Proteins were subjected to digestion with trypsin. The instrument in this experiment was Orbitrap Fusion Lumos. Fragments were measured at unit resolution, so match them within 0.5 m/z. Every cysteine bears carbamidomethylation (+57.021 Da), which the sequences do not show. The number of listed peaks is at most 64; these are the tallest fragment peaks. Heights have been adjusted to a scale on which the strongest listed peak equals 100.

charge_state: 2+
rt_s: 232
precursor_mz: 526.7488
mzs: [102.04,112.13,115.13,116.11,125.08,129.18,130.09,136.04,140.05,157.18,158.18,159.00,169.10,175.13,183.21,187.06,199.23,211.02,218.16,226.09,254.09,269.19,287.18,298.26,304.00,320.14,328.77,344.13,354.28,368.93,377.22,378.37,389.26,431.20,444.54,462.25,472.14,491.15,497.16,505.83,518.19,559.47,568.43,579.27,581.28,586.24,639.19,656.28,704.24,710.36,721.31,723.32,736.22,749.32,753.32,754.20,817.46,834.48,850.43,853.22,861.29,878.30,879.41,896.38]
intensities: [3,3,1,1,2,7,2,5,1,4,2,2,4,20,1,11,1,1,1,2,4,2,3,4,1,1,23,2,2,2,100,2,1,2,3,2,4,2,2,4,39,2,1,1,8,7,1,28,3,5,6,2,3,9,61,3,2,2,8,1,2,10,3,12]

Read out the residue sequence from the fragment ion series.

The precursor's neutral mass is 1051.483 Da, given m/z 526.7488 and charge 2+.

The y series goes from the C-terminus, and its starting value is water plus a proton (19.018):
y1 175.13: +156.11 = R
y ion 581.28: +406.15 = an open gap
y ion 710.36: +129.08 = E
y ion 896.38: +186.02 = W
Going from the last y ion to the whole peptide (MH+): 156.11 = R

b ladder from the N-terminus, baseline proton = 1.007:
b ion 472.14: +471.13 = an open gap
b ion 586.24: +114.10 = a gap consistent with N, or G + G
b ion 749.32: +163.08 = Y
b ion 878.30: +128.98 = E
Last b ion to whole peptide (MH+, less water): 156.18 = R

Sequence with mass gaps: RWE[114.10]YER.

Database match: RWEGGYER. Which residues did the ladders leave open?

114.10 = GG (calculated 114.043)
Total: 1051.484 Da calculated, 1051.483 Da from the precursor.

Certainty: very strong
Ion assignments: 518.19 [precursor-H2O²⁺]; 175.13 [y1]; 896.38 [y7]; 878.30 [b7]; 749.32 [b6]; 581.28 [y5]; 850.43 [a7]; 129.18 [a1]; 586.24 [b5]; 721.31 [a6]; 136.04 [immonium Y]; 710.36 [y6]; 472.14 [b3]; 157.18 [y1-H2O]; 287.18 [y2-NH3]